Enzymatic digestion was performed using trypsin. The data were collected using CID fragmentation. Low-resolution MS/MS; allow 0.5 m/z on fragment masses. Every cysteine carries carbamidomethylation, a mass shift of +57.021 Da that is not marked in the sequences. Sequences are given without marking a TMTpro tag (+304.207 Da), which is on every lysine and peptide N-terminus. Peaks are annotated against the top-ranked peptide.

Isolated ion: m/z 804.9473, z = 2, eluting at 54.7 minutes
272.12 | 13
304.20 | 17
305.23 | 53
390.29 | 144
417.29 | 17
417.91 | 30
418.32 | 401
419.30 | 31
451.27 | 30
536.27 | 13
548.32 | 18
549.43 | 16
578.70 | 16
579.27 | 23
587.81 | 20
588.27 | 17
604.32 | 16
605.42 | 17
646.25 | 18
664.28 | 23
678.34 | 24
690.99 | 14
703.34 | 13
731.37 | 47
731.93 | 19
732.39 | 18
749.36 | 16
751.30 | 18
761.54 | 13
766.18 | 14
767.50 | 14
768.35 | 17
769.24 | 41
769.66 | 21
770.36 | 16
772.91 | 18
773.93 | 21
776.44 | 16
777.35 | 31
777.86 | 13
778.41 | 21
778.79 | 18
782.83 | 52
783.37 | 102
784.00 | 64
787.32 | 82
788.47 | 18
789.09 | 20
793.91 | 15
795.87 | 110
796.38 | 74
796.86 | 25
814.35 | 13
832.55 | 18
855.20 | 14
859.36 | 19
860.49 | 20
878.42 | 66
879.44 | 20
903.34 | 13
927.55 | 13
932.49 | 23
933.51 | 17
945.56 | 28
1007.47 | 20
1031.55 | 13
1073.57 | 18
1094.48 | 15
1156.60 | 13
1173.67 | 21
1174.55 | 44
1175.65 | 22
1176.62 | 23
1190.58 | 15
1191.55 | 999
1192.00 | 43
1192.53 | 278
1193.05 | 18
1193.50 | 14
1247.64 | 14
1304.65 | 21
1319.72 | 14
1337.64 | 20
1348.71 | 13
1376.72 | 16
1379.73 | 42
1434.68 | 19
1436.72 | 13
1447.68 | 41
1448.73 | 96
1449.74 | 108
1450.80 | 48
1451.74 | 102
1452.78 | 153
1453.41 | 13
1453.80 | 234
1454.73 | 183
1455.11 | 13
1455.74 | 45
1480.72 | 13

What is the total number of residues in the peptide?
Number of residues: 11.

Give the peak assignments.
390.29 = a1+, 418.32 = b1+, 419.30 = b1+ isotope, 664.28 = y5+, 731.37 = b4+, 777.35 = y6+, 795.87 = precursor-H2O++, 860.49 = y7-H2O+, 878.42 = y7+, 879.44 = y7+ isotope, 945.56 = b6+, 1007.47 = y8+, 1173.67 = y10-H2O+, 1191.55 = y10+

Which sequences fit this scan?
LPSETIQTYPR
Estimated confidence: very high

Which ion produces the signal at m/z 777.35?
mz=777.35; ion=y6+; description=the last 6 residues (IQTYPR), charge 1+

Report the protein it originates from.
Lysine-rich coiled-coil protein 1 (KRCC1, Q9NPI7), residues 63 to 73.